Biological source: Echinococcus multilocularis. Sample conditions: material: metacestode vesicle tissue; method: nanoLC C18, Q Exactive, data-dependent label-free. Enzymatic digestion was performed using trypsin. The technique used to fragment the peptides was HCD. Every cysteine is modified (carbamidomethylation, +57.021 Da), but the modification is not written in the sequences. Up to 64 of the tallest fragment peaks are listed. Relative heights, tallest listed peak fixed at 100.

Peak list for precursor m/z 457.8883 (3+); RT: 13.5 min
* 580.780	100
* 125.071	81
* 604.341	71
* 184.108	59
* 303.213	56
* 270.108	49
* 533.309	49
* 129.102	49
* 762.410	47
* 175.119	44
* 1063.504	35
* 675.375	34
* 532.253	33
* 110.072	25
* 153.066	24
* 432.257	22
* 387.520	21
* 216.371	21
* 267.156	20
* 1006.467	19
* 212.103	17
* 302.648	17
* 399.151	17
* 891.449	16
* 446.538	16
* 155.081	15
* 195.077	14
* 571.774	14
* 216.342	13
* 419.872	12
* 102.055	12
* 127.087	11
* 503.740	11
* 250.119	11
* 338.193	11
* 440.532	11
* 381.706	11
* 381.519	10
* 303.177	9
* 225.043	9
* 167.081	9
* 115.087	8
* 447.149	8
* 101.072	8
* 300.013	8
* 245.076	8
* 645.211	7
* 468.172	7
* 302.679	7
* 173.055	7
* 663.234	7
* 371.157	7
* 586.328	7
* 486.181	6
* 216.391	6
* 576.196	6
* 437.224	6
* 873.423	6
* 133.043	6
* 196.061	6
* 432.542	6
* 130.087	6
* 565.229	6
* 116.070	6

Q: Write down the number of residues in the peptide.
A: 13 residues.

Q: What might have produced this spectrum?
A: NPPGDESAATEKR
Est. probability: 0.99
Runners-up: none

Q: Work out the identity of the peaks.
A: 580.780 -> y11^2+; 604.341 -> y5; 184.108 -> a2; 303.213 -> y2; 270.108 -> internal PGD; 533.309 -> y4; 762.410 -> y7; 175.119 -> y1; 1063.504 -> y10; 675.375 -> y6; 532.253 -> y10^2+; 432.257 -> y3; 387.520 -> y11^3+; 267.156 -> y4^2+; 212.103 -> b2; 399.151 -> internal PGDE; 891.449 -> y8; 155.081 -> internal PG; 195.077 -> b2-17; 571.774 -> y11-18^2+; 419.872 -> y12^3+; 102.055 -> immonium E; 127.087 -> internal PG-28; 503.740 -> y9^2+; 338.193 -> y6^2+; 381.706 -> y7^2+; 245.076 -> internal DE; 173.055 -> internal GD; 586.328 -> y5-18; 486.181 -> internal PGDES; 437.224 -> y8-18^2+